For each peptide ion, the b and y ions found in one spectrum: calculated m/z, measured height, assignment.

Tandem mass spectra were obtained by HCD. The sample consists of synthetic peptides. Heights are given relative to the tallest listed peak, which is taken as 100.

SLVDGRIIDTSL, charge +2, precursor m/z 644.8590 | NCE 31
132.1019	31	y1
201.1234	100	b2
219.1339	61	y2
300.1918	7	b3
628.3413	14	b6
741.4254	13	b7
854.5094	36	b8
874.4993	31	y8
969.5364	61	b9
989.5262	85	y9
1070.5841	35	b10
1088.5946	76	y10
1157.6161	12	b11

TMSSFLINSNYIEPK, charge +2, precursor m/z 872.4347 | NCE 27
147.1128	11	y1
233.0954	32	b2
244.1656	69	y2
320.1275	12	b3
373.2082	19	y3
486.2922	10	y4
554.2279	4	b5
667.3120	14	b6
763.3985	10	y6
780.3961	3	b7
850.4305	29	y7
964.4734	100	y8
1077.5575	99	y9
1190.6416	66	y10
1258.5773	5	b11
1337.7100	20	y11
1424.7421	19	y12
1511.7740	39	y13

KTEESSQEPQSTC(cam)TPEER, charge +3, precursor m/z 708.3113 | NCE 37
175.1190	31	y1
217.1057	1	y3++
230.1499	4	b2
265.6321	12	y4++
288.1372	1	b5++
304.1616	45	y2
316.1559	2	y5++
359.1925	6	b3
395.6825	1	b7++
433.2041	7	y3
446.6951	1	y7++
460.2038	2	b8++
488.2351	12	b4
508.7302	2	b9++
530.2569	89	y4
554.2404	2	y9++
572.7595	1	b10++
575.2672	12	b5
602.7668	15	y10++
616.2755	2	b11++
631.3046	44	y5
662.2991	14	b6
731.3174	1	y12++
790.3577	30	b7
791.3352	70	y6
797.3385	1	b14++
892.3829	48	y7
919.4003	65	b8
979.4149	100	y8
1016.4531	3	b9
1107.4735	16	y9
1144.5117	6	b10
1204.5262	25	y10
1231.5437	1	b11
1333.5688	2	y11

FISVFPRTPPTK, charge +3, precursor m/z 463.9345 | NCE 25
147.1128	1	y1
248.1605	1	y2
261.1598	6	b2
345.2133	1	y3
348.1918	1	b3
350.2110	1	y6++
398.7374	2	y7++
442.2660	1	y4
447.2602	1	b4
472.2716	8	y8++
521.8058	3	y9++
543.3137	1	y5
565.3218	100	y10++
594.3286	1	b5
621.8639	12	y11++
699.4148	1	y6
796.4676	4	y7
943.5359	2	y8
1042.6044	1	y9
1129.6365	1	y10

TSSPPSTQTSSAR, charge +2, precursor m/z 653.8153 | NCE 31
175.1190	1	y1
189.0870	2	b2
373.1718	1	b4
467.7331	7	y9++
516.2595	100	y10++
521.2678	3	y5
559.7755	11	y11++
649.3264	2	y6
750.3741	3	y7
837.4061	4	y8
934.4589	24	y9
1031.5116	11	y10
1118.5437	3	y11

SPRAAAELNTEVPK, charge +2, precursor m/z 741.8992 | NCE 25
147.1128	6	y1
244.1656	100	y2
341.1932	4	b3
343.2340	11	y3
506.2645	6	b10++
570.7858	11	b11++
620.3200	7	b12++
683.3471	5	b7
698.3832	5	y13++
796.4312	3	b8
910.4741	4	b9
1140.5643	28	b11
1239.6328	85	b12

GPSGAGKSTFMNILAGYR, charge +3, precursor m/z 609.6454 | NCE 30
155.0815	15	b2
175.1190	9	y1
242.1135	7	b3
290.1661	2	y5++
299.1350	1	b4
338.1823	2	y2
346.7081	1	y6++
370.1721	5	b5
395.2037	26	y3
427.1936	1	b6
445.7220	1	b10++
466.2408	71	y4
511.2422	2	b11++
555.2885	5	b7
568.2637	9	b12++
579.3250	100	y5
593.3079	1	y10++
624.8057	5	b13++
642.3206	2	b8
692.4090	22	y6
729.3821	4	y13++
743.3682	6	b9
764.9007	2	y14++
793.4114	7	y15++
806.4519	33	y7
836.9274	13	y16++
890.4366	16	b10
937.4924	11	y8
1021.4772	8	b11
1084.5608	4	y9
1135.5200	14	b12
1185.6085	3	y10
1248.6041	3	b13
1272.6405	7	y11

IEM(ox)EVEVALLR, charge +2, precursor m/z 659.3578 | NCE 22
175.1190	13	y1
243.1339	36	b2
288.2030	14	y2
390.1693	20	b3
401.2871	17	y3
472.3242	31	y4
519.2119	20	b4
538.2944	100	y9++
571.3926	23	y5
602.8157	37	y10++
618.2803	25	b5
700.4352	69	y6
747.3229	12	b6
799.5036	30	y7
846.3914	12	b7
917.4285	10	b8
928.5462	35	y8
1030.5126	9	b9
1075.5817	42	y9
1143.5966	4	b10
1204.6241	5	y10

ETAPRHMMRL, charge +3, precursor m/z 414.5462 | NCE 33
132.1019	9	y1
231.0975	2	b2
288.2030	2	y2
344.1751	7	y5++
419.2435	24	y3
422.2256	14	y6++
470.7520	100	y7++
506.2706	60	y8++
550.2840	30	y4
555.7684	3	b9++
556.7944	34	y9++
687.3429	26	y5